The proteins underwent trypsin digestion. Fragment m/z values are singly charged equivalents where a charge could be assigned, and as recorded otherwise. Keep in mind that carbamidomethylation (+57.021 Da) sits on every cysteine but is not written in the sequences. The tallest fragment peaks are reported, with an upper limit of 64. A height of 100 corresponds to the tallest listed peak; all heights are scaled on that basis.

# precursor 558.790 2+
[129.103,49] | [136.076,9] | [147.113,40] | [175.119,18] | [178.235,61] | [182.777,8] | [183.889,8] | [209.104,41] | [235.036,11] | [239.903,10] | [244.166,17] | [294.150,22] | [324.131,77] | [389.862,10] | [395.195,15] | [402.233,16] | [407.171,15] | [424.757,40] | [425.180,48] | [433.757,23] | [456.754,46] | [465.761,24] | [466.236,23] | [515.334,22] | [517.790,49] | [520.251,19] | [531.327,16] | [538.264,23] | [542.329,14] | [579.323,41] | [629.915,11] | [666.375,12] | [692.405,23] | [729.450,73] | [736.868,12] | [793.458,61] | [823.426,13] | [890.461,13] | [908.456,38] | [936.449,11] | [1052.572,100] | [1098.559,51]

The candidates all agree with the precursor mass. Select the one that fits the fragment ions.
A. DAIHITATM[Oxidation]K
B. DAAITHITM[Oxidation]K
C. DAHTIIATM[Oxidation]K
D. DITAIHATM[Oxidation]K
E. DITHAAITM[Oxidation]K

The answer is C. Counting the matched b and y ions gives 6 for A, 5 for B, 12 for C, 5 for D and 6 for E.

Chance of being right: 99%
Assignments: 147.11 (y1), 294.15 (y2), 395.20 (y3), 466.24 (y4), 579.32 (y5), 692.41 (y6), 793.46 (y7), 465.76 (y8^2), 324.13 (b3), 425.18 (b4), 538.26 (b5), 823.43 (b8), 129.10 (y1-18), 729.45 (y7-64), 433.76 (y8-64^2), 456.75 (y8-18^2), 407.17 (b4-18), 520.25 (b5-18)